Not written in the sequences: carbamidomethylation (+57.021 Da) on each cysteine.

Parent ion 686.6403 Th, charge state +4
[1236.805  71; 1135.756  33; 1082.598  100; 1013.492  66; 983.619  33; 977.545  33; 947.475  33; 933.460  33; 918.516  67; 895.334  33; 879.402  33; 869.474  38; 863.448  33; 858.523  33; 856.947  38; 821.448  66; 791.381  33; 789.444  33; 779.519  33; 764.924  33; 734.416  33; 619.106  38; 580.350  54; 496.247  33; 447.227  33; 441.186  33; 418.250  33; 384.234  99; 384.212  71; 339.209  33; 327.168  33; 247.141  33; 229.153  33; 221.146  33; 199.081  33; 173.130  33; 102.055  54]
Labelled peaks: -
Candidate sequences: no peptide assigned
Observed mass: 2742.532 Da

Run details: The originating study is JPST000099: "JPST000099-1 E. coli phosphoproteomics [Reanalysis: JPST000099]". The material is from Escherichia coli. Protease used: trypsin. The instrument was TripleTOF 5600.